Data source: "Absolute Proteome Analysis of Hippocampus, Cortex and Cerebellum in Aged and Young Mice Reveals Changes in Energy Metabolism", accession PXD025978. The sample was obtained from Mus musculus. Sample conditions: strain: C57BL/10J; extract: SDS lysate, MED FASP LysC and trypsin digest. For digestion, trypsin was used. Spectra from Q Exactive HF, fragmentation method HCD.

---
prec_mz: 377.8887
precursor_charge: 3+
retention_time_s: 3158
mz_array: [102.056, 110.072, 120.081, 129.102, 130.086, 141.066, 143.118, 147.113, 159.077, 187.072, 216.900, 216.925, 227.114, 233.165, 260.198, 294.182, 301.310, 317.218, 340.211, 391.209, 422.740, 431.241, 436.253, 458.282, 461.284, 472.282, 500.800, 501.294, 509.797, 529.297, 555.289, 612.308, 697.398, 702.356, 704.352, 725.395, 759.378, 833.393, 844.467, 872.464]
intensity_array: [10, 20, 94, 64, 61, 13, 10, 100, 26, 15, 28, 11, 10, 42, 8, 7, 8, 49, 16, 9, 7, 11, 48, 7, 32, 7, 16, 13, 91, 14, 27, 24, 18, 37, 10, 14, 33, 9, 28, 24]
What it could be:
* LFSRVPN(deam)GLK, probability 0.98
Modifications: deamidation on N7; Chemical formula: C52H86N14O14; Theoretical neutral mass: 1130.6448 Da; Precursor error: -0.5 ppm; Intensity explained: 51%; Bond coverage: 5 of 9; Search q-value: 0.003; Observed mass: 1130.644 Da
Ions assigned: immonium F at 120.081; y1-H2O at 129.102; y1-NH3 at 130.086; y1 at 147.113; a2 at 233.165; y2 at 260.198; y3 at 317.218; int(FSR) at 391.209; y8(2+) at 436.253; y5 at 529.297; a8 at 844.467; b8 at 872.464